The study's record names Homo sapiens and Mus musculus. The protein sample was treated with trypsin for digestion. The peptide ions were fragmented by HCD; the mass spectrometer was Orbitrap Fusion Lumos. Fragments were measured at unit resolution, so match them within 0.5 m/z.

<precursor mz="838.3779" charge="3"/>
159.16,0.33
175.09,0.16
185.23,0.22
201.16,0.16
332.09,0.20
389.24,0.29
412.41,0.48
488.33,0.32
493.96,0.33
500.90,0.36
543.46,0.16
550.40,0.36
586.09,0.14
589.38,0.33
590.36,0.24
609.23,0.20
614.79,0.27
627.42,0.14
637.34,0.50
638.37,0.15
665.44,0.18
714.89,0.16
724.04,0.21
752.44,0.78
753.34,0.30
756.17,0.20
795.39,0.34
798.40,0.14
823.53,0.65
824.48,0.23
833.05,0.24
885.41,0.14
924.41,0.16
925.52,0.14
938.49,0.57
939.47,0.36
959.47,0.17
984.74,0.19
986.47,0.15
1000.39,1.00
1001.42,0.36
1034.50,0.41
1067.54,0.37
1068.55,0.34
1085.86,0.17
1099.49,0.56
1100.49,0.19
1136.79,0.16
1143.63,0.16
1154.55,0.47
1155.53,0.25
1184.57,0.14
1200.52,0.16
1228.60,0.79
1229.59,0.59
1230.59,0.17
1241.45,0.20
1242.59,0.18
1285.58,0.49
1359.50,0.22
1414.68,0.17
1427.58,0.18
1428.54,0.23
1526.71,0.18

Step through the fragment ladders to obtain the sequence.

Precursor m/z = 838.3779, charge = 3+, neutral mass = 2512.112 Da.

y series | from C-terminus | start H2O + H+ (19.018):
y1 175.09: +156.07 = R
y3 389.24: +214.15 = perhaps D + V, or L/I + T (order unknown)
y4 488.33: +99.09 = V
y5 589.38: +101.05 = T
y6 752.44: +163.06 = Y
y7 823.53: +71.09 = A
y8 938.49: +114.96 = D
y9 1067.54: +129.05 = E
y10 1154.55: +87.01 = S
y11 1285.58: +131.03 = M
y12 1414.68: +129.10 = E
From: last y ion; to: whole peptide (MH+); difference: 1098.44 = an unresolved gap

The b ladder begins at 1.007 (a proton) and is read from the N-terminus:
b? 627.42: +626.41 = an unresolved gap
b? 885.41: +257.99 = a gap consistent with E + E
b? 1000.39: +114.98 = D
b? 1099.49: +99.10 = V
b? 1228.60: +129.11 = E
b? 1359.50: +130.90 = M

These singly charged ions give only part of the sequence: <626.41><257.99>DVEMSEDAYTV<214.15>R.

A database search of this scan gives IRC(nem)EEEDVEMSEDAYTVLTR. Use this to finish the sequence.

626.41 Da is IRC(nem)E, whose residues add up to 626.285.
257.99 Da is EE, whose residues add up to 258.085.
214.15 Da is LT, whose residues add up to 214.132.
Peptide mass: 2512.110 Da (calculated).

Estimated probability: 99%
Interpreted peaks:
175.09,y_1
389.24,y_3
412.41,y_7 2+
488.33,y_4
500.90,b_7 2+
550.40,b_8 2+
589.38,y_5
609.23,b_4-H2O
614.79,b_9 2+
627.42,b_4
714.89,b_11-H2O 2+
724.04,b_11 2+
752.44,y_6
753.34,y_6 isotope
823.53,y_7
824.48,y_7 isotope
885.41,b_6
938.49,y_8
939.47,y_8 isotope
1000.39,b_7
1001.42,b_7 isotope
1067.54,y_9
1099.49,b_8
1100.49,b_8 isotope
1154.55,y_10
1155.53,y_10 isotope
1200.52,y_19 2+ or a_9
1228.60,b_9
1229.59,b_9 isotope
1285.58,y_11
1359.50,b_10
1414.68,y_12
1428.54,b_11-H2O